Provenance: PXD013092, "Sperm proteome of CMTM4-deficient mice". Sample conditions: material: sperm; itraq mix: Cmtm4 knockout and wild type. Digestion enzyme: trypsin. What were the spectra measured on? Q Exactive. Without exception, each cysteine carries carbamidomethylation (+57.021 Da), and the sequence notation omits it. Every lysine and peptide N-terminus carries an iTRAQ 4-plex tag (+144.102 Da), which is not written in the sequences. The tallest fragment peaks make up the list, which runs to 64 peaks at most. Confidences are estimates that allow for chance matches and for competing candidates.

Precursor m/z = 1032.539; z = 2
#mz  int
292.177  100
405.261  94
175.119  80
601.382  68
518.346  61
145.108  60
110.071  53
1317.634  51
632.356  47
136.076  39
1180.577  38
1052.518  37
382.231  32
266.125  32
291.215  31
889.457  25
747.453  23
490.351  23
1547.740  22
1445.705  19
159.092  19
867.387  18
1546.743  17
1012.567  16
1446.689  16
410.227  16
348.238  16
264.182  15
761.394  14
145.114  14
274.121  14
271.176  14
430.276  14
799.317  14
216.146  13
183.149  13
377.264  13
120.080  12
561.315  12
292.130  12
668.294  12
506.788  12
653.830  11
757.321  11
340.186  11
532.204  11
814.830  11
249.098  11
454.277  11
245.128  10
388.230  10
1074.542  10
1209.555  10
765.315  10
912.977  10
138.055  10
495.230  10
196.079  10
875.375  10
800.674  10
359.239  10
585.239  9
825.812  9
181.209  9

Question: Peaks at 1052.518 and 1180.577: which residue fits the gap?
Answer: Gap of 128.059 observed, consistent with residue mass 128.059 for glutamine (Q).

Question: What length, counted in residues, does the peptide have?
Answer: 16 amino acid residues.

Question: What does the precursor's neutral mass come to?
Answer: Multiplying (m/z − 1.00728) by 2 gives a neutral mass of 2063.063 Da.

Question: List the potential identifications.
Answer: FLLTQHQYQEAMAALR - almost certain

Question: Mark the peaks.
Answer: y1 (175.119), y3 (359.239), y4 (430.276), y5 (561.315), y6 (632.356), y7 (761.394), y8 (889.457), y9 (1052.518), y10 (1180.577), y11 (1317.634), y12 (1445.705), y13 (1546.743), b1 (292.177), b2 (405.261), b3 (518.346), b5 (747.453), b7 (1012.567), y2-NH3 (271.176), b4-H2O (601.382), a1 (264.182), a2 (377.264), a3 (490.351), internal QH (266.125), internal AMA (274.121), internal QY (292.130), internal TQHQ (495.230), immonium H (110.071), immonium F (120.080), immonium Y (136.076), whole tag (145.108), y13 13C (1547.740)